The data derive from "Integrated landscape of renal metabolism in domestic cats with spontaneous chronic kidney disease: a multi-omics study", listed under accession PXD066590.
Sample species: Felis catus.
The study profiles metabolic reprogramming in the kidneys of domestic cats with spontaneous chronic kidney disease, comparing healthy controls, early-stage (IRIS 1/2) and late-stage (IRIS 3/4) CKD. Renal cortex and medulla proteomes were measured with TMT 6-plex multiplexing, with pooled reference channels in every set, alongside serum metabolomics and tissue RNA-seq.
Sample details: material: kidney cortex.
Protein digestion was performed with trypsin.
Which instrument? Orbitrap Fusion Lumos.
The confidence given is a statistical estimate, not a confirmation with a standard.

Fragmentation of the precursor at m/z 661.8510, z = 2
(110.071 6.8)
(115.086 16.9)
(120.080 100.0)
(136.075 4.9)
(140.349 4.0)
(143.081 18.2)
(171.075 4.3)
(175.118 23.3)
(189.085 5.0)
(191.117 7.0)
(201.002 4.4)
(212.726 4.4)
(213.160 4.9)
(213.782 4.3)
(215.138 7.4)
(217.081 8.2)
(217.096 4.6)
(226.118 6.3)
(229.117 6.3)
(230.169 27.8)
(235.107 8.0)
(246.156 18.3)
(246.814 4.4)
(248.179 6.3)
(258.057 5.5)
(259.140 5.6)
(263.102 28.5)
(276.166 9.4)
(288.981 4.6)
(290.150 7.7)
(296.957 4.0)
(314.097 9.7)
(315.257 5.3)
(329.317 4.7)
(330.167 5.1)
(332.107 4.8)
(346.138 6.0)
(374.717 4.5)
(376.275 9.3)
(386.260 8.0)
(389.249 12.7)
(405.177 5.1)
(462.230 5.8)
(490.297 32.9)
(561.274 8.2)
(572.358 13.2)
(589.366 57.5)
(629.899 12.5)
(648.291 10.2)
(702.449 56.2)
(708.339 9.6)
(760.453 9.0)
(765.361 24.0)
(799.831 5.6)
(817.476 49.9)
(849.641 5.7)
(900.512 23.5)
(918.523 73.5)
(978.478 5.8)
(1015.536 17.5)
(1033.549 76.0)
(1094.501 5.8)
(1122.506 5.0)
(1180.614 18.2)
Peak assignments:
ion	m/z
y1	175.118
y2	276.166
y3	389.249
y4	490.297
y5	589.366
y6	702.449
y7	817.476
y8	918.523
y9	1033.549
y10	1180.614
b2	143.081
b3	290.150
b4	405.177
y2-NH3	259.140
y8-H2O	900.512
y9-H2O	1015.536
a2	115.086
int(DT-CO)	189.085
int(IV)	213.160
int(TL)	215.138
int(DT)	217.081
int(DI)	229.117
int(FD-CO)	235.107
int(FD)	263.102
int(DTD-H2O)	314.097
int(TDI)	330.167
int(DTD)	332.107
imm F	120.080
Assignment: AAFDTDIVTLTR - 0.99
Modifications: none
Formula: C58H95N15O20
Precursor mass error: -0.3 ppm
Intensity explained: 71%
Bonds covered: 10 of 11
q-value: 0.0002
Species: Felis catus
Precursor neutral mass: 1321.687 Da